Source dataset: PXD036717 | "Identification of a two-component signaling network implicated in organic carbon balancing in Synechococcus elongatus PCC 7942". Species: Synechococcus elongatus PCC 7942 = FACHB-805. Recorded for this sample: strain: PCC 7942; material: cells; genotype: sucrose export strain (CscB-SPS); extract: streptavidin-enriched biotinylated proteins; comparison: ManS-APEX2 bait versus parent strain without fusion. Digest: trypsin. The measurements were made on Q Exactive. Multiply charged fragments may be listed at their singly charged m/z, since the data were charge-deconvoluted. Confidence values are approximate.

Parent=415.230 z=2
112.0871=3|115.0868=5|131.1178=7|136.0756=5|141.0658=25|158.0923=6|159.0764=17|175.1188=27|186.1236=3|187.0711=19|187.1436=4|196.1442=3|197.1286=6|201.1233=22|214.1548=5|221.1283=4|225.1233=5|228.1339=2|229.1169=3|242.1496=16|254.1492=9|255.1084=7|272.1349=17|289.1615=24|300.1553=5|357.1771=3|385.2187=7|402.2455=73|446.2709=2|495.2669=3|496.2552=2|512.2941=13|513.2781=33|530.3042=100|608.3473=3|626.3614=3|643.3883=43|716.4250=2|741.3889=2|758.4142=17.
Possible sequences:
* ADIQINR (very high, 99%)
Formula: C34H60N12O12
Backbone bonds with an ion: 6 of 6
Order taken from the database: none
What each peak is:
112.0871=3 [immonium R-NH3]|115.0868=5 [unknown]|131.1178=7 [unknown]|136.0756=5 [unknown]|141.0658=25 [unknown]|158.0923=6 [y1-NH3]|159.0764=17 [a2]|175.1188=27 [y1]|186.1236=3 [unknown]|187.0711=19 [b2]|187.1436=4 [unknown]|196.1442=3 [unknown]|197.1286=6 [unknown]|201.1233=22 [int. DI-CO]|214.1548=5 [int. IQ-CO]|221.1283=4 [unknown]|225.1233=5 [unknown]|228.1339=2 [int. IN]|229.1169=3 [int. DI]|242.1496=16 [int. IQ]|254.1492=9 [unknown]|255.1084=7 [unknown]|272.1349=17 [y2-NH3]|289.1615=24 [y2]|300.1553=5 [b3]|357.1771=3 [int. DIQ]|385.2187=7 [y3-NH3]|402.2455=73 [y3]|446.2709=2 [unknown]|495.2669=3 [unknown]|496.2552=2 [unknown]|512.2941=13 [y4-H2O]|513.2781=33 [y4-NH3]|530.3042=100 [y4]|608.3473=3 [unknown]|626.3614=3 [y5-NH3]|643.3883=43 [y5]|716.4250=2 [unknown]|741.3889=2 [y6-NH3]|758.4142=17 [y6].